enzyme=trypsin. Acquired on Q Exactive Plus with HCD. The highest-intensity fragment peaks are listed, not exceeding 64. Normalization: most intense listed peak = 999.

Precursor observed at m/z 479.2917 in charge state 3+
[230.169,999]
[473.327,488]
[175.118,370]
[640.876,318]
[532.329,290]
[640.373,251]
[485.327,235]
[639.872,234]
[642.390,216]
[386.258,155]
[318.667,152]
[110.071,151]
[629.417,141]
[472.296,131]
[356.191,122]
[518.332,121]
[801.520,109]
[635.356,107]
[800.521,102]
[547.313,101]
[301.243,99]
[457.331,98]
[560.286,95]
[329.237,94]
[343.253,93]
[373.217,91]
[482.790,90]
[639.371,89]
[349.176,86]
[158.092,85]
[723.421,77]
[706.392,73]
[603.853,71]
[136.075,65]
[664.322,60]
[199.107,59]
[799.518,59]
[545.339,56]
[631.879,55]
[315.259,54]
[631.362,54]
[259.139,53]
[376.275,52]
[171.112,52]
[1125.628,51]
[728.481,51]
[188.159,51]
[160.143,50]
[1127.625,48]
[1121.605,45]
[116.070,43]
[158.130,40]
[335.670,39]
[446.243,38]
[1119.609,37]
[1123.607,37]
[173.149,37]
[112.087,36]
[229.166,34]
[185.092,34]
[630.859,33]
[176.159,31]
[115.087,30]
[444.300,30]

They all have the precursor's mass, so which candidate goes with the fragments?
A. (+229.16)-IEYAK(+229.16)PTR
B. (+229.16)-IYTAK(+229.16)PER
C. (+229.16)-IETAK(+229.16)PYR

A, peptide (+229.16)-IEYAK(+229.16)PTR. Matched b and y fragment ions: 9 for A, 4 for B and 5 for C.

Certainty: firm
Explained peaks: intact tag 230.169; y1 175.118; b5^2 532.329; b2 472.296; y3-17 356.191; b3 635.356; y7^2 547.313; b1 343.253; y3 373.217; y6^2 482.790; y1-17 158.092; b4 706.392; Imm-Y 136.075; a1 315.259; y2-17 259.139; Imm-R-17 112.087; a2 444.300